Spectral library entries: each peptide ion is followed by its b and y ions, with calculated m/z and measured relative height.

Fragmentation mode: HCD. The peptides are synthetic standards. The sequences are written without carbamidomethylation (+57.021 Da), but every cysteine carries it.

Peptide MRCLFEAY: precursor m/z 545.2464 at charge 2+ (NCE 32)
182.08	859	y1
253.12	290	y2
288.15	40	b2
354.67	20	b5++
419.19	30	b6++
448.18	80	b3
561.26	230	b4
708.33	320	b5
837.37	999	b6
908.41	420	b7
958.45	20	y7

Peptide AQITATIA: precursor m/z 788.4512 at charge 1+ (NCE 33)
200.10	999	b2
203.14	50	y2
304.19	20	y3
313.19	430	b3
414.23	210	b4
476.27	20	y5
485.27	100	b5
586.32	120	b6
699.40	20	b7
717.41	40	y7

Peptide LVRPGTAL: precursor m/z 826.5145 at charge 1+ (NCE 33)
213.16	90	b2
369.26	809	b3
458.26	749	y5
614.36	60	y6
624.38	30	b6
695.42	80	b7
713.43	999	y7

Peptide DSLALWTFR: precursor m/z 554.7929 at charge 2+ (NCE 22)
175.12	40	y1
203.07	140	b2
316.15	430	b3
322.19	110	y2
361.70	40	y5++
387.19	629	b4
397.22	10	y6++
423.24	300	y3
453.76	210	y7++
497.28	10	y8++
500.27	250	b5
609.31	999	y4
686.35	60	b6
722.40	739	y5
787.40	20	b7
793.44	689	y6
906.52	100	y7

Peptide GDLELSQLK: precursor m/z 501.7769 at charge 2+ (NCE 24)
147.11	90	y1
173.06	70	b2
260.20	90	y2
286.14	240	b3
388.26	50	y3
415.18	190	b4
415.75	350	y7++
473.27	40	y8++
475.29	569	y4
528.27	90	b5
588.37	999	y5
615.30	20	b6
717.41	789	y6
830.50	170	y7
856.44	30	b8

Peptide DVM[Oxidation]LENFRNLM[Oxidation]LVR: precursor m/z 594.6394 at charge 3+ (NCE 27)
175.12	30	y1
215.10	230	b2
362.14	260	b3
387.27	10	y3
459.27	40	y7++
475.22	30	b4
532.81	60	y8++
534.31	30	y4
589.83	220	y9++
654.35	480	y10++
710.89	829	y11++
784.41	999	y12++

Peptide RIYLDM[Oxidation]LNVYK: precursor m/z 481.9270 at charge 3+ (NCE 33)
147.11	400	y1
270.19	190	b2
310.18	509	y2
331.19	20	b5++
404.70	50	b6++
409.24	140	y3
433.26	749	b3
506.26	70	y8++
523.29	330	y4
546.34	370	b4
636.37	270	y5
644.34	40	y10++
661.37	999	b5
783.41	70	y6
808.40	240	b6
898.43	70	y7
921.49	30	b7
1035.53	30	b8

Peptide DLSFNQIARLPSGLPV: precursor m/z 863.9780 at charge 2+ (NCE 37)
215.14	999	y2
229.12	80	b2
316.15	50	b3
328.22	10	y3
569.33	20	y6
577.26	10	b5
705.32	20	b6
818.40	20	b7
838.51	40	y8
909.55	90	y9
1022.64	70	y10
1045.54	80	b9
1150.69	30	y11
1158.63	30	b10
1264.74	40	y12
1399.73	60	b13
1512.82	50	b14